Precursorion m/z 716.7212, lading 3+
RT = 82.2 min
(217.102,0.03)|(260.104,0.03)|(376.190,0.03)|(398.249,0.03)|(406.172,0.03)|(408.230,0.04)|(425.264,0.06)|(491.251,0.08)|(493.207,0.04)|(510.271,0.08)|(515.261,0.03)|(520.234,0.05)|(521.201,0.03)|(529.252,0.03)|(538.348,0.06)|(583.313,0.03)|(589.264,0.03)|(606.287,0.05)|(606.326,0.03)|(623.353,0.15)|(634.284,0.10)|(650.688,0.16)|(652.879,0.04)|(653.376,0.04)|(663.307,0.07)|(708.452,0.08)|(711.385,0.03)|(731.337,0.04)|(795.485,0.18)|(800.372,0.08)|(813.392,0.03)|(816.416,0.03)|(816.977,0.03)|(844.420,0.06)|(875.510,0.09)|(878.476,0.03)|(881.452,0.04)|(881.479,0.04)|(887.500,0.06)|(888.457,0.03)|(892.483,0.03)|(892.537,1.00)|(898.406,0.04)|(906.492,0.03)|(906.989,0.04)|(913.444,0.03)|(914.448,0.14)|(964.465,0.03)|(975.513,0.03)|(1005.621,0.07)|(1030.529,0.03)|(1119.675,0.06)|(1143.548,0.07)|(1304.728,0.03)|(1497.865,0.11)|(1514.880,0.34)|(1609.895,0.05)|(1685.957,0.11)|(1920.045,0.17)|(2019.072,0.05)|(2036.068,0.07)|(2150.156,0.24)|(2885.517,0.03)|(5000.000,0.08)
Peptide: LDFSGNPLANNLPSGIIHLR
Confidence: 0.99
Explained intensity: 63%
Measured neutral mass: 2147.142 Da
Residues the ladder does not order: L1-D2, A9-N10, G15-I16, H18-R20
Fragment matches: y3 at 425.264; y4 at 538.348; y6 at 708.452; y7 at 795.485; y7^2+ at 398.249; y8 at 892.537; y9 at 1005.621; y10 at 1119.675; y12 at 1304.728; y12^2+ at 652.879; y14 at 1514.880; y16 at 1685.957; y18 at 1920.045; b3 at 376.190; b5 at 520.234; b6 at 634.284; b7 at 731.337; b8 at 844.420; b11 at 1143.548; y3-NH3 at 408.230; y8-NH3 at 875.510; y14-NH3 at 1497.865; y17-NH3^2+ at 878.476; a6 at 606.287; internal-FSGN at 406.172; internal-PLANN at 510.271; internal-PLANNL at 623.353; y12^2+ 13C at 653.376

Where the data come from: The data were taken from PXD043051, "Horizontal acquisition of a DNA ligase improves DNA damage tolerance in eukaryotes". The sample under study is from Adineta vaga. Sample conditions: material: whole animal soluble protein extract. Protein cleavage by trypsin. Data were collected on timsTOF Pro.